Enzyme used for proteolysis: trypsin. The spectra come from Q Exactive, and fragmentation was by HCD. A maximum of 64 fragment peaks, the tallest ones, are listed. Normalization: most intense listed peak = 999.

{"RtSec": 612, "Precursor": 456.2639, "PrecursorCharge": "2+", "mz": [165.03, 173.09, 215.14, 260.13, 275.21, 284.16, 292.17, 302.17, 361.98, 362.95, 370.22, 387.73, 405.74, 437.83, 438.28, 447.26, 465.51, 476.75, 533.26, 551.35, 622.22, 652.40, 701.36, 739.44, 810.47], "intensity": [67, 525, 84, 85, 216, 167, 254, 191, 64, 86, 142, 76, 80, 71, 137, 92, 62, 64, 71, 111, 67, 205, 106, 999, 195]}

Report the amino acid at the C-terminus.
Lysine, K.

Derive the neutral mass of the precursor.
910.513 Da, found by subtracting 1.00728 from the m/z and multiplying the difference by 2.

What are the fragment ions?
b2 173.09
int. TI 215.14
b3 260.13
y2 275.21
int. STI-H2O 284.16
int. YK 292.17
int. STI 302.17
y6^2 370.22
y7^2 405.74
precursor-H2O^2 447.26
y4 551.35
y5 652.40
y6 739.44
y7 810.47

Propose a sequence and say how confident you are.
TASTIYKK, secure

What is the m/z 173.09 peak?
The ion b2 gives the peak at m/z 173.09; it corresponds to the first 2 residues (TA), charge 1+.

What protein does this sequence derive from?
Ras-related protein RABB1c-like (LOC104232430, A0A1U7X2Q4, Nicotiana sylvestris), residues 163 to 170 (other genes whose proteins hold it: 5).

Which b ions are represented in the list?
b2 and b3.

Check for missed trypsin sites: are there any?
1 altogether: after K7.